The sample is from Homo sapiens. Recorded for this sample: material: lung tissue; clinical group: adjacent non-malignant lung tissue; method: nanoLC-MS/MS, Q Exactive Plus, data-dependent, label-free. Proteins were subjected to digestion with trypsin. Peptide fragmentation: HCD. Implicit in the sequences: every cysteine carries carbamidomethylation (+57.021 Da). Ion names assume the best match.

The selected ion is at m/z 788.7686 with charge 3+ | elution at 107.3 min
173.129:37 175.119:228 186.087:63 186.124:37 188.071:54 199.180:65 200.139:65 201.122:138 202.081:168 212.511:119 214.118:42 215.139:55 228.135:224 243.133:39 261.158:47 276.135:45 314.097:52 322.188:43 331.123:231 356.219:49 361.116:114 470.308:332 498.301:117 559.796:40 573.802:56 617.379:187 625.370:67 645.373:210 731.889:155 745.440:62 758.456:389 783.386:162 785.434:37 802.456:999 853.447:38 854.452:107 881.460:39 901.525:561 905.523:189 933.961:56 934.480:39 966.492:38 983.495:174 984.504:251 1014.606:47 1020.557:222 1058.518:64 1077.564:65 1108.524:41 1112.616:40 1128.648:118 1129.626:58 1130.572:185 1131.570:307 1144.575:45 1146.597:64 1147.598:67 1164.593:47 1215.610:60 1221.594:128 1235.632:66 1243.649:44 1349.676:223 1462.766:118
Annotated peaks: 175.119: y1 +R, 470.308: y4 +PVV, 617.379: y5 +F, 745.440: y6 +Q, 802.456: y7 +G, 901.525: y8 +V, 1014.606: y9 +L, 1128.648: y10 +N, 498.301: b4, 645.373: b5 +F, 758.456: b6 +L, 905.523: b7 +F, 1020.557: b8 +D, 1077.564: b9 +G, 1164.593: b10 +S, 1235.632: b11 +A, 1349.676: b12 +N, 1462.766: b13 +L, 731.889: b13++, 785.434: y7-NH3, 1146.597: b10-H2O, 573.802: b10-H2O++, 186.087: internal-AN, 200.139: internal-NL-CO, 228.135: internal-NL, 261.158: internal-LF, 276.135: internal-QF, 331.123: internal-DGSA, 1147.598: b10-H2O 13C
Interpretation: RDILFLFDGSANLVGQFPVVR selected as M+1 (confidence 0.90)
Modifications: none; Calculated mass: 2362.2798 Da; Explained intensity: 64%; Backbone bonds with an ion: 15 of 20; Measured neutral mass: 2363.284 Da (M+1 peak); Order not fixed by the main ion series: R1-L4, P18-V20